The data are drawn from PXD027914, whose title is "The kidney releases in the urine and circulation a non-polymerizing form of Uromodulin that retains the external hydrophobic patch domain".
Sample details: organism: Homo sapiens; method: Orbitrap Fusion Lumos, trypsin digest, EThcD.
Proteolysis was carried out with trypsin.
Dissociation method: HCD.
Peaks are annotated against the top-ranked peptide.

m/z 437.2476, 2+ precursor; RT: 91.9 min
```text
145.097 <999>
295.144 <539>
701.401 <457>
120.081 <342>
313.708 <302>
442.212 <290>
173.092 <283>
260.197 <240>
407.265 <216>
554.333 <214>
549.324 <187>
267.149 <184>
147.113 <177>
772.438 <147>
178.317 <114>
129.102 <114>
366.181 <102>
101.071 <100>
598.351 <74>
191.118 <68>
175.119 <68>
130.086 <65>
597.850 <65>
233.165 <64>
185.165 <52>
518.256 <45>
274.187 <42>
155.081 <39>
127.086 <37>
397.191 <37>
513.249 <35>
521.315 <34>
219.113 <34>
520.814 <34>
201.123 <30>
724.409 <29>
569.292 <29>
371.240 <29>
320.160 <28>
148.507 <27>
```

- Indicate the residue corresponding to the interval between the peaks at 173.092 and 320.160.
  A residue mass of 147.068, that of phenylalanine (F), matches the observed gap of 147.068.

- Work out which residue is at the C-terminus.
  Lysine (K).

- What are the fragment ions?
  147.113 y1; 260.197 y2; 407.265 y3; 554.333 y4; 701.401 y5; 772.438 y6; 173.092 b2; 320.160 b3; 129.102 y1-18; 130.086 y1-17; 155.081 b2-18; 145.097 a2; 191.118 int AF-28; 219.113 int AF; 267.149 int FF-28; 295.144 int FF; 366.181 int AFF; 442.212 int FFF; 513.249 int AFFF; 120.081 F immonium

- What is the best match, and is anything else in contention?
  * TAFFFIK, probability 0.99

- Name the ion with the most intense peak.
  m/z: 145.097 | Ion: a2 | Description: the first 2 residues (TA), charge 1+, minus CO

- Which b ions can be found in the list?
  b2 and b3.